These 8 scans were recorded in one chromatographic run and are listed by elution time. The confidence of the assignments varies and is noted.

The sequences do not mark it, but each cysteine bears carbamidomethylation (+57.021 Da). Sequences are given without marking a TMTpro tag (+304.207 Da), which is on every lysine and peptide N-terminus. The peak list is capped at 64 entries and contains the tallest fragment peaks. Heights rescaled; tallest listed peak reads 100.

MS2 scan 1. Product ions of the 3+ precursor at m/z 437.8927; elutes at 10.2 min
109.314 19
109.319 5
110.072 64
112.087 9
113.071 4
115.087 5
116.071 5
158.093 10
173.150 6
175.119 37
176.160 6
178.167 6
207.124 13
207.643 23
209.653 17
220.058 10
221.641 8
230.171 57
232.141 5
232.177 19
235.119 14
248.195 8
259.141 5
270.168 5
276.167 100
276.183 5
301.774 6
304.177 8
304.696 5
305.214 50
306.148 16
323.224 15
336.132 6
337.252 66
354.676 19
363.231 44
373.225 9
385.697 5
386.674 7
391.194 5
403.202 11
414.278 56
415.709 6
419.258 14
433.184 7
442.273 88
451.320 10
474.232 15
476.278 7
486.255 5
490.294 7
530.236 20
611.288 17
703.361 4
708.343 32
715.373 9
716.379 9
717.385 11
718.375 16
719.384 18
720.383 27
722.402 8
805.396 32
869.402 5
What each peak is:
276.167 y2
442.273 b1
110.072 imm(H)
414.278 a1
305.214 tag ion
175.119 y1
805.396 y7-CH4SO
708.343 y6-CH4SO
354.676 y6-CH4SO(2+)
611.288 y5-CH4SO
474.232 y4-CH4SO
158.093 y1-NH3
112.087 imm(R-NH3)
221.641 b1(2+)
386.674 y6(2+)
391.194 y3
270.168 b2(2+)
259.141 y2-NH3
Shortlist:
- HPPHM[+15.9949]DTR as its M+1 isotope | 0.98
Molecular formula: C49[13C]7H88N16[15N]2O16S; Calculated monoisotopic mass: 1309.6522 Da; Explained intensity: 48%; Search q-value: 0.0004; Order not fixed by the main ion series: P3-M5

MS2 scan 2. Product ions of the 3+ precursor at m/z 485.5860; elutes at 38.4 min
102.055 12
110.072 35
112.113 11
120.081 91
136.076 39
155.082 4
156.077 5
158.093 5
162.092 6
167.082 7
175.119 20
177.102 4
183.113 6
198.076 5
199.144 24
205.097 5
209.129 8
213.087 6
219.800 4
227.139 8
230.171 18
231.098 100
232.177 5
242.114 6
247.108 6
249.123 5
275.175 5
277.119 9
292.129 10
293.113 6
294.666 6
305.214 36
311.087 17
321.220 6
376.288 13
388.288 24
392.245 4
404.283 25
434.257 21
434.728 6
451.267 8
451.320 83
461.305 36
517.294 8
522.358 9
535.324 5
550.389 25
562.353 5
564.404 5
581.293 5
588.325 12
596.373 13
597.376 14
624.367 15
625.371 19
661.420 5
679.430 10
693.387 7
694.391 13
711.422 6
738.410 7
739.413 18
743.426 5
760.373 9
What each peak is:
136.076 imm(Y)
305.214 tag ion
110.072 imm(H)
434.257 b1
175.119 y1
588.325 y4
102.055 imm(E)
760.373 y6
451.267 y3
517.294 b2-CH4SO
294.666 y4(2+)
581.293 b2
158.093 y1-NH3
Shortlist:
- EM[+15.9949]IGDHYLR as its M+1 isotope | 0.75
- none of these | 0.25

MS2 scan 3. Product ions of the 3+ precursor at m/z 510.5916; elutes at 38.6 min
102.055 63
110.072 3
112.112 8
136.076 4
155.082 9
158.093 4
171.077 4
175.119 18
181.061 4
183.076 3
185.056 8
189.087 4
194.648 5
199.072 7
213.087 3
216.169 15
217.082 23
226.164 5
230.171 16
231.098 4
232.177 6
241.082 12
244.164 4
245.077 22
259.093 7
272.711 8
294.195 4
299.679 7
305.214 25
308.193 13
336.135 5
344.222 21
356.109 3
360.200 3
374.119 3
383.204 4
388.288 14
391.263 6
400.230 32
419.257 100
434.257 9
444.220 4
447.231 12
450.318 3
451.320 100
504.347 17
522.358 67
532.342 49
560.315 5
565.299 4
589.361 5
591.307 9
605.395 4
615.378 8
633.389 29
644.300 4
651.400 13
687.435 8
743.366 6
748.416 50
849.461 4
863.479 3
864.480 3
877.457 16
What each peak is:
102.055 imm(E)
305.214 tag ion
175.119 y1
447.231 y5
434.257 b1
560.315 y6
565.299 b2
158.093 y1-NH3
360.200 y4
Shortlist:
- EMSTSELSGGAR as its M+1 isotope | 0.75
- none of these | 0.25

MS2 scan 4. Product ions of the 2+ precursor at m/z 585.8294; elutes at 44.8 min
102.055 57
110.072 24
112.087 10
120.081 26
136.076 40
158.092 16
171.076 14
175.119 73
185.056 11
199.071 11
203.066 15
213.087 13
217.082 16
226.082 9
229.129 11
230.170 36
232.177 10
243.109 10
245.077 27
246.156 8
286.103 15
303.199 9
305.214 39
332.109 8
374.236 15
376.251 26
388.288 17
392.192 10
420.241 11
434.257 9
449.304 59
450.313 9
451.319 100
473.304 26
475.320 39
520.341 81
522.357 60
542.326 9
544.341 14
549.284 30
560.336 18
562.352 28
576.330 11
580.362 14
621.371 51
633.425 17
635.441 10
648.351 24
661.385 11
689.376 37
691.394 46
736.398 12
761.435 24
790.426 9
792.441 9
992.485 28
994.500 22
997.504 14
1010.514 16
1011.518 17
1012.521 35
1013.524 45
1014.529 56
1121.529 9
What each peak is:
175.119 y1
102.055 imm(E)
621.371 y5
136.076 imm(Y)
305.214 tag ion
549.284 b2
648.351 b3
761.435 b4
158.092 y1-NH3
736.398 y6
229.129 y2-NH3
112.087 imm(R-NH3)
392.192 y3-NH3
434.257 b1
246.156 y2
Shortlist:
- EDVLYAR as its M+1 isotope | 0.99
Molecular formula: C46[13C]7H85N11[15N]2O16; Calculated monoisotopic mass: 1168.6413 Da; Explained intensity: 26%; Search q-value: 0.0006; Order not fixed by the main ion series: none

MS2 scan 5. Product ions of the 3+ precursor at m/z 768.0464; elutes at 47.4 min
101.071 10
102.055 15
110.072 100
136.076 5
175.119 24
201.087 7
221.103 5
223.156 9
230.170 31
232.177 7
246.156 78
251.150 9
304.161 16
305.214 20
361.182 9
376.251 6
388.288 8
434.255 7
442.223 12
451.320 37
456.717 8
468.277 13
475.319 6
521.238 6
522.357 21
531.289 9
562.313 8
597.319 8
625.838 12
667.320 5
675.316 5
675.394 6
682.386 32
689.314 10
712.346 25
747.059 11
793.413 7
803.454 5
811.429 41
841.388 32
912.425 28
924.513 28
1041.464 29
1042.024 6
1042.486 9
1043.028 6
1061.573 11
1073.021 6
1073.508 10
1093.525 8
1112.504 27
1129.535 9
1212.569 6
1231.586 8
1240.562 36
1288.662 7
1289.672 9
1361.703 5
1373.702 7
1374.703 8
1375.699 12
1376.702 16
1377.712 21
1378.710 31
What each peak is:
110.072 imm(H)
811.429 y4
451.320 y1
1240.562 b8
841.388 b4
682.386 y3
1041.464 b6
912.425 b5
924.513 y5
1112.504 b7
712.346 b3
522.357 y2
305.214 tag ion
102.055 imm(E)
468.277 b1
1061.573 y6
689.314 b9(2+)
101.071 imm(Q)
251.150 int(HL)
531.289 y6(2+)
223.156 int(HL-CO)
597.319 b2
793.413 y4-H2O
201.087 int(EA)
1212.569 a8
136.076 imm(Y)
Shortlist:
- YEDEAEAQHLECAK as its M+1 isotope | 0.99
Molecular formula: C86[13C]14H155N21[15N]4O34S; Calculated monoisotopic mass: 2300.1240 Da; Explained intensity: 56%; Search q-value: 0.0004; Order not fixed by the main ion series: none

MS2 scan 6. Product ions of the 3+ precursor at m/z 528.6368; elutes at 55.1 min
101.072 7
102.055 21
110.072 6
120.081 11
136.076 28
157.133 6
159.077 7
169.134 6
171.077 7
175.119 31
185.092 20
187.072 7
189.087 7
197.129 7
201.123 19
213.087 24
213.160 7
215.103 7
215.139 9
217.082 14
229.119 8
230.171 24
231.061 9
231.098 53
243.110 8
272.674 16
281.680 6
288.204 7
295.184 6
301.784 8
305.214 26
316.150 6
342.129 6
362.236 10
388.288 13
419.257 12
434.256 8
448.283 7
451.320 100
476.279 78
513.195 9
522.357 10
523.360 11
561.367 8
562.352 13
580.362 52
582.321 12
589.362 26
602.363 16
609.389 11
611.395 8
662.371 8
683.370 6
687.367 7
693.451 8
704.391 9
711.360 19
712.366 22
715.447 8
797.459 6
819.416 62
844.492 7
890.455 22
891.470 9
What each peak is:
451.320 y1
476.279 b2
819.416 b5
580.362 y2
305.214 tag ion
589.362 b3
890.455 b6
102.055 imm(E)
562.352 y2-H2O
362.236 b1
704.391 b4
561.367 a3
693.451 y3
687.367 b4-NH3
448.283 a2
281.680 y2-H2O(2+)
Shortlist:
- GNIDDALEK as its M+1 isotope | 0.99
Molecular formula: C56[13C]14H117N13[15N]4O23; Calculated monoisotopic mass: 1581.8859 Da; Explained intensity: 44%; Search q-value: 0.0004; Order not fixed by the main ion series: none

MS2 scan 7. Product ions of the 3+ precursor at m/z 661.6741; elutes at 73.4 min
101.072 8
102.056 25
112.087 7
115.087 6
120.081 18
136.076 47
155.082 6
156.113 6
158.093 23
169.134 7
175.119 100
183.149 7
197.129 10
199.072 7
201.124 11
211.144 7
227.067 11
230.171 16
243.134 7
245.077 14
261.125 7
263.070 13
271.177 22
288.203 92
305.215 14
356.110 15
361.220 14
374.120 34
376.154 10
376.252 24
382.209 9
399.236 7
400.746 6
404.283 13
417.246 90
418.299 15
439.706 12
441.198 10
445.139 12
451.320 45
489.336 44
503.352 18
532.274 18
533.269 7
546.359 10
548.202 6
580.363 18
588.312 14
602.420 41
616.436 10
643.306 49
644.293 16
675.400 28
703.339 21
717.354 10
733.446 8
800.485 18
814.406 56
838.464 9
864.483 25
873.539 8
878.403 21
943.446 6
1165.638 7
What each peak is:
175.119 y1
417.246 y3
136.076 imm(Y)
675.400 b3
102.056 imm(E)
158.093 y1-NH3
703.339 y6
418.299 b1
305.215 tag ion
588.312 y5
546.359 b2
838.464 b4
101.072 imm(Q)
399.236 y3-H2O
112.087 imm(R-NH3)
Shortlist:
- LQEYVDDIN[+0.9840]GNIER | 0.55
- LQEYVDDINGN[+0.9840]IER | 0.40

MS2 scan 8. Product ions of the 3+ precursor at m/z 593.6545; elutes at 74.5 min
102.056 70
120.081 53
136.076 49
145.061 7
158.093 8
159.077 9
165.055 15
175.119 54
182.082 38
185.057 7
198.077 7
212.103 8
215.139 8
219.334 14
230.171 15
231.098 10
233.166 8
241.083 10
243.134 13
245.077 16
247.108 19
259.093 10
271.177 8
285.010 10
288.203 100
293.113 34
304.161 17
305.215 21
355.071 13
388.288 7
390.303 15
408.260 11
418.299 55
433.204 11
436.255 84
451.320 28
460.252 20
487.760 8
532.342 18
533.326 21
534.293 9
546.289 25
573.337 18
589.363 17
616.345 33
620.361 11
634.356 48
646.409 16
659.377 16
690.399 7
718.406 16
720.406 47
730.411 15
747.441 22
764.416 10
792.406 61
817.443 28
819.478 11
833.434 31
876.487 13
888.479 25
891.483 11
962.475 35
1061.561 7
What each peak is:
102.056 imm(E)
792.406 b5
418.299 b1
175.119 y1
817.443 y7
888.479 y8
546.289 y4
305.215 tag ion
533.326 b2
304.161 y2
659.377 y5
390.303 a1
730.411 y6
620.361 b3
433.204 y3
891.483 b6
764.416 a5
158.093 y1-NH3
Shortlist:
- IDSN[+0.9840]GVASALLEER | 0.95
Molecular formula: C69[13C]7H128N18[15N]2O28; Calculated monoisotopic mass: 1777.9382 Da; Explained intensity: 33%; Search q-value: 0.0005; Order not fixed by the main ion series: N4-G5

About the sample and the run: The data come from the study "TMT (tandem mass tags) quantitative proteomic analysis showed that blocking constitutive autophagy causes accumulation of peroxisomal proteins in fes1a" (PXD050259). Material from Arabidopsis thaliana was analysed. Recorded for this sample: material: seedlings; medium: MS solid medium. Cleaved with trypsin. The spectra come from Q Exactive HF, and fragmentation was by HCD.